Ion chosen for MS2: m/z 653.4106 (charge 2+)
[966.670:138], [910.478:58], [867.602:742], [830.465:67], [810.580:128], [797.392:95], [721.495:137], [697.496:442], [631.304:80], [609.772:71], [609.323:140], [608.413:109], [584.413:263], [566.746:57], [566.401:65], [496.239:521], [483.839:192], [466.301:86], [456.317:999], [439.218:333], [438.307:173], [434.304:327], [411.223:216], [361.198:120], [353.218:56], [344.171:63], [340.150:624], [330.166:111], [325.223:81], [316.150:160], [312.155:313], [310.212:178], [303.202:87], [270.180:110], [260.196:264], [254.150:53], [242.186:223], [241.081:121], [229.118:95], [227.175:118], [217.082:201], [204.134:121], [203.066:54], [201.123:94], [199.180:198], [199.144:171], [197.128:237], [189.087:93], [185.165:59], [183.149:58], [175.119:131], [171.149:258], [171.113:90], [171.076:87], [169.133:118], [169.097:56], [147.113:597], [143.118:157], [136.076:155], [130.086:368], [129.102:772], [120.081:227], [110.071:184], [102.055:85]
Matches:
1. (pyro)-QEVVGIIKPVIK 99%
Modifications: cyclisation to pyroglutamate on the N-terminus
Calculated mass: 1304.8068 Da
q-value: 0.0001
Source protein: L-asparaginase, thermolabile (COPRO5265_0593, B5Y852)
Observed mass: 1304.807 Da
Stretches of unproven order: Q1-E2, P9-V10
Fragment matches:
immonium E: 102.055
y1-H2O: 129.102
y1-NH3: 130.086
internal GI-CO: 143.118
y1: 147.113
internal PV-CO: 169.133
internal GI: 171.113
internal VV-CO: 171.149
internal PV: 197.128
internal VV: 199.144
internal II-CO: 199.180
internal EV-CO: 201.123
internal II: 227.175
internal EV: 229.118
b2: 241.081
y2-H2O: 242.186
y2: 260.196
internal VGI: 270.180
internal PVI: 310.212
a3: 312.155
internal KPV: 325.223
b3: 340.150
a4: 411.223
y8++: 434.304
y4-H2O: 438.307
b4: 439.218
y4: 456.317
y9++: 483.839
b5: 496.239
y5: 584.413
b6: 609.323
y6: 697.496
y7: 810.580
y8: 867.602
y9: 966.670

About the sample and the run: The proteins underwent trypsin digestion. Mass spectrometer: Q Exactive. Fragmentation method: HCD.